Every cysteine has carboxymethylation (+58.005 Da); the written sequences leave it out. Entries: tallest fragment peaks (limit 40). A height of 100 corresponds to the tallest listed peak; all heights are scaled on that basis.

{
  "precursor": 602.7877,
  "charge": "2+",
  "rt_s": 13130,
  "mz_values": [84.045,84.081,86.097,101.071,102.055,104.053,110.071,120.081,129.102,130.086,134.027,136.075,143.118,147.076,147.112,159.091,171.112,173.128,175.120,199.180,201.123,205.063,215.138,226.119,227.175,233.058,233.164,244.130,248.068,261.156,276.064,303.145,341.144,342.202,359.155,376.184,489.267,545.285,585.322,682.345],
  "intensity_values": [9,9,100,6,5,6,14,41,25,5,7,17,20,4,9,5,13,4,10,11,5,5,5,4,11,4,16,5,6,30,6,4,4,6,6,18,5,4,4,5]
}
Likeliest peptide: unassigned
Observed mass: 1203.561 Da

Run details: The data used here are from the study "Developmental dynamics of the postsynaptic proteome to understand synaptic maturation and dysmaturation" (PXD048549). The study covers Callithrix jacchus and Mus musculus. The sample: health: normal; time: adult; extract: postsynaptic density fraction. enzyme=trypsin. The measurements used Q Exactive HF-X as the mass spectrometer and HCD for fragmentation.